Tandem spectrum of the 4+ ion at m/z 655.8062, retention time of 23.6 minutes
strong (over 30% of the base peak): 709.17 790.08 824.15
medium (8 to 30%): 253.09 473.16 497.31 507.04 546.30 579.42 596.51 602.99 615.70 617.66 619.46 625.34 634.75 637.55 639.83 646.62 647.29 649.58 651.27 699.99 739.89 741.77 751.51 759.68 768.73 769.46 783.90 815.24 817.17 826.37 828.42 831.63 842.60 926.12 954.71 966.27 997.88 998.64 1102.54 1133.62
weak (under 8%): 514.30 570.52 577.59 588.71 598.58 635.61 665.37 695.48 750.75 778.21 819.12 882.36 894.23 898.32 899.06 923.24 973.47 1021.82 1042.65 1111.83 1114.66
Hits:
1. HDPFQSGGM[+15.9949]ETPSHDRVEAGAIHK selected as M+1 | 0.99
Modified residues: oxidation on M9 | Chemical formula: C110H167N35O38S | Monoisotopic mass: 2618.1932 Da | Bonds covered: 12 of 23 | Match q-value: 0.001 | Neutral mass: 2619.196 Da (M+1 peak) | Residues whose order the peaks leave open: P3-F4, P12-R16, V17-E18, A19-K24
Identified fragments: y_13++ (709.17) | y_22+++ (790.08) | y_15++ (824.15) | y_14++ (759.68) | b_2 (253.09) | b_8 (826.37) | y_18++ (954.71) | b_5 (625.34) | y_13-H2O++ (699.99) | y_17+++ (617.66) | y_13+++ (473.16) | b_4 (497.31) | b_7 (769.46) | y_6 (596.51) | y_23+++ (828.42) | b_10 (1102.54) | y_19++ (997.88) | y_17++ (926.12) | b_9 (973.47) | b_16++ (898.32)

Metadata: Sample details: run type: fraction series; organism: Candidatus Nanohaloarchaeum antarcticus with Halorubrum lacusprofundi (enrichment co-culture); material: cells (whole cell protein extract); extract: SDS-PAGE gel slice, in-gel trypsin digest; fraction: gel slice 95-175 kDa. Digest: trypsin. The measurements were made on Orbitrap Fusion Lumos. MS2 resolution: low (0.5 m/z tolerance).